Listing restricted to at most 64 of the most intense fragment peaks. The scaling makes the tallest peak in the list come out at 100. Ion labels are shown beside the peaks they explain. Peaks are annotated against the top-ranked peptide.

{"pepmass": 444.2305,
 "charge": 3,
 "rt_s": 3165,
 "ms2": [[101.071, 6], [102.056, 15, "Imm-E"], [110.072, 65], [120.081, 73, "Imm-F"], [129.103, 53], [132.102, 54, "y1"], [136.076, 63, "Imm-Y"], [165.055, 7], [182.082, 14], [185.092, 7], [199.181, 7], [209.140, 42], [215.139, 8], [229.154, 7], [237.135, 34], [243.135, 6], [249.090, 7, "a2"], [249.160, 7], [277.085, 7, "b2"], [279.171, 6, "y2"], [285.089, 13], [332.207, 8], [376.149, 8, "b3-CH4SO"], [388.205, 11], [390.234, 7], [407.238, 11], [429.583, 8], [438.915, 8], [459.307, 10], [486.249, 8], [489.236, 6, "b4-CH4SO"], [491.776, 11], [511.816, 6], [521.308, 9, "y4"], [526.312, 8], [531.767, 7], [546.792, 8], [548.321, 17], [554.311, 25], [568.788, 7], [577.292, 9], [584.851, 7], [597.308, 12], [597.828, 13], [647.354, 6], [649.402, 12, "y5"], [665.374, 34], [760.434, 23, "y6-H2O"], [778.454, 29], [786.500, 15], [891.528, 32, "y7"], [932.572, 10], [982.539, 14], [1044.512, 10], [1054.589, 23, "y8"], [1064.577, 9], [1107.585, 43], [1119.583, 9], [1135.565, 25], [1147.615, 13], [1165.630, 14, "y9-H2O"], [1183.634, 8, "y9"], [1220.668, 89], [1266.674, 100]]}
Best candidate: M[+15.9949]EYLEKKNFI (99%)
Molecular formula: C61H95N13O18S
Theoretical neutral mass: 1329.6639 Da
Error: +4.3 ppm
Intensity explained: 29%

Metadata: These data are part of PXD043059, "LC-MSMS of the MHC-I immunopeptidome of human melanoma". Species sampled: Homo sapiens. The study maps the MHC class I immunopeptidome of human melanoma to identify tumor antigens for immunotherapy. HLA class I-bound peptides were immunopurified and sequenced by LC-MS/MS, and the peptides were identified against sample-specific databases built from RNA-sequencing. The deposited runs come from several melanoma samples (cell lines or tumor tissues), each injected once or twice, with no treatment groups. Experimental condition: extract: MHC class I immunoprecipitated peptides. Enzyme: none (no digestion step). Analysis was carried out on orbitrap.